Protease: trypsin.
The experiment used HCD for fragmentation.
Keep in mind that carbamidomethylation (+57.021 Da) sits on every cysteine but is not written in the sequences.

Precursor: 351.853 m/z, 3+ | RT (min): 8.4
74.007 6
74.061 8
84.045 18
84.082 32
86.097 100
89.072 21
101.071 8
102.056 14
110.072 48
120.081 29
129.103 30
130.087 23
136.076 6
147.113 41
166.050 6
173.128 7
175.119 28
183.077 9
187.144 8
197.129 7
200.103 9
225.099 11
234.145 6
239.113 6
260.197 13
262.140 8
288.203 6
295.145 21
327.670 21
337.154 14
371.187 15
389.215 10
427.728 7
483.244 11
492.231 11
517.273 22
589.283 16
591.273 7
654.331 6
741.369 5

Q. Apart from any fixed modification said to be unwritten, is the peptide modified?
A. Nope.

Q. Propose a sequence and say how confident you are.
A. AQLSHQVDR
Reliability: confident
Alternative assignments: none

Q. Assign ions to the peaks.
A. y1 = 175.119, y3 = 389.215, y4 = 517.273, y5 = 654.331, y5 2+ = 327.670, y6 = 741.369, y6 2+ = 371.187, y7 2+ = 427.728, b2 = 200.103, y8-NH3 2+ = 483.244, b2-NH3 = 183.077, internal-SH = 225.099, Imm-Q-NH3 = 84.045, Imm-L/I = 86.097, Imm-Q = 101.071, Imm-H = 110.072

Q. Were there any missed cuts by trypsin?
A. No.